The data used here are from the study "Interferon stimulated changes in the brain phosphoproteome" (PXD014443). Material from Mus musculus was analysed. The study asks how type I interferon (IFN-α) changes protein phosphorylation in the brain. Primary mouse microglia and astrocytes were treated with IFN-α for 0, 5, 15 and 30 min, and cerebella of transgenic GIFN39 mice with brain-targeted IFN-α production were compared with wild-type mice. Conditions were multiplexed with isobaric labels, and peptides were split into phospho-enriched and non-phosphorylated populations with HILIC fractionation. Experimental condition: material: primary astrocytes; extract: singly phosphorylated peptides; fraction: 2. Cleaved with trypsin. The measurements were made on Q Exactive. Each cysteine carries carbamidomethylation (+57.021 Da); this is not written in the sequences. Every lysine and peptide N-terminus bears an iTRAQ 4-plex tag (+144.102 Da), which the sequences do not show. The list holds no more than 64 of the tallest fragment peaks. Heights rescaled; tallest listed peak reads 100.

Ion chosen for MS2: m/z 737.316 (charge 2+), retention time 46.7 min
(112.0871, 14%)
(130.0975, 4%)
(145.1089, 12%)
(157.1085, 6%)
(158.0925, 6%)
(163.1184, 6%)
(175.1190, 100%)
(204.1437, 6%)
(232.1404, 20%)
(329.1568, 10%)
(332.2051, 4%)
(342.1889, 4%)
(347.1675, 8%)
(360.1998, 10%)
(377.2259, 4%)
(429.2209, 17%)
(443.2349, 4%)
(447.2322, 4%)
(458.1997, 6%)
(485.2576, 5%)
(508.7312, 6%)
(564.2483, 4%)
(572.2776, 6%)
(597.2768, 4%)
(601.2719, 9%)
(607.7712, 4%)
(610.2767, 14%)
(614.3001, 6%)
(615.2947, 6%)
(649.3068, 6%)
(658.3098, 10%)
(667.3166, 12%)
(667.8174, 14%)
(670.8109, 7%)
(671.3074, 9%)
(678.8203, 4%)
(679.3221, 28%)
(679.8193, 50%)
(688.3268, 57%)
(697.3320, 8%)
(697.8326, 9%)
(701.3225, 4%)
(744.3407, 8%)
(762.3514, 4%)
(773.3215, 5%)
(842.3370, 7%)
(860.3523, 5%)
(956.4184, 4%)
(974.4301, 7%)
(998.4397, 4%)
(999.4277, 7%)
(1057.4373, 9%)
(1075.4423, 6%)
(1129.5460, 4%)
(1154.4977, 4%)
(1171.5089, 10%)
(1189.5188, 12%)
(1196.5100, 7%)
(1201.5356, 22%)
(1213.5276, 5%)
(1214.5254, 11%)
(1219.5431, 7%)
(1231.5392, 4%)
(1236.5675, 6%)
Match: SQS[Phospho]WEERGDR (99%)
PTMs: phosphorylation on S3; Chemical formula: C54[13C]3H89N19[15N]O24P; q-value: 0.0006; Observed mass: 1472.617 Da; Residues the ladder does not order: S3-R7, G8-D9
Explained peaks: 112.0871 = Imm-R-NH3, 145.1089 = cleaved tag, 157.1085 = y1-H2O, 158.0925 = y1-NH3, 175.1190 = y1, 204.1437 = a1, 232.1404 = b1, 329.1568 = y3-H2O, 332.2051 = a2, 342.1889 = b2-H2O, 347.1675 = y3, 360.1998 = b2, 429.2209 = b3-H3PO4, 458.1997 = int ERGD, 485.2576 = y4-H2O, 508.7312 = y8-H3PO4(2+), 601.2719 = b9-H3PO4(2+), 614.3001 = y5-H2O, 615.2947 = b4-H3PO4, 688.3268 = prec-H3PO4(2+), 744.3407 = b5-H3PO4, 1201.5356 = b9-H3PO4